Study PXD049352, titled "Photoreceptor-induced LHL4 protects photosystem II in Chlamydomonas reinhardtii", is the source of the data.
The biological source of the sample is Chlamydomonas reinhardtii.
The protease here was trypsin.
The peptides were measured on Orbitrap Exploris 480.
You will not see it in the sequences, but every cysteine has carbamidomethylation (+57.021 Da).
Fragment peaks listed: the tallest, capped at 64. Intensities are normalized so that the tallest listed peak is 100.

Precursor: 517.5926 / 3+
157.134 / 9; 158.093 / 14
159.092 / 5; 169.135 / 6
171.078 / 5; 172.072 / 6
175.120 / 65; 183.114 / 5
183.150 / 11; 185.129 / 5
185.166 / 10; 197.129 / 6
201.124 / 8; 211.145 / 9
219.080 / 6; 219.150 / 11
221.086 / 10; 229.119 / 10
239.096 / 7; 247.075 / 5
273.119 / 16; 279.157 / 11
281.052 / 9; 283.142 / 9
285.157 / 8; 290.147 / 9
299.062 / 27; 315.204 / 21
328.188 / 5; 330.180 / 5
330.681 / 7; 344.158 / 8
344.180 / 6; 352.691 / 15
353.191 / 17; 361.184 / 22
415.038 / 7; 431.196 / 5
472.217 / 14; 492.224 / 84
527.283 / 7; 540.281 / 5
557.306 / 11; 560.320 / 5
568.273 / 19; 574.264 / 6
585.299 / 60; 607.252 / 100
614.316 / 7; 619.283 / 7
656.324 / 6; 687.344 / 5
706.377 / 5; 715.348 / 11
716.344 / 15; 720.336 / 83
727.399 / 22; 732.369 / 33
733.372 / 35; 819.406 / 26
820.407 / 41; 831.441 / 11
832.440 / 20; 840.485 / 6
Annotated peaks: 607.25: y5; 492.22: y4; 720.34: y6; 175.12: y1; 585.30: b6; 732.37: b7; 819.41: y7; 361.18: y3; 568.27: b6-NH3; 273.12: y2-NH3; 158.09: y1-NH3; 472.22: b5; 831.44: b8; 715.35: b7-NH3; 557.31: a6; 229.12: int LD; 290.15: y2; 283.14: b3-H2O; 344.16: y3-NH3; 285.16: int GNL; 201.12: int LD-CO; 219.08: int DM-CO; 172.07: int GN; 328.19: int VLD; 540.28: y9++; 171.08: b4-NH3++; 247.08: int DM; 431.20: int LDMA
Best candidate: GDKGNLFVLDMADR [confident, 99%]
Formula: C66H107N19O22S
Theoretical neutral mass: 1549.7559 Da
Error: +0.1 ppm
Share of listed intensity explained: 62%
Bonds covered: 9 of 13
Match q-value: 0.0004
Source protein: Plastid lipid-associated protein/fibrillin conserved domain-containing protein (CHLRE_03g188650v5, A0A2K3DY62)
Location: 206-219
Measured neutral mass: 1549.756 Da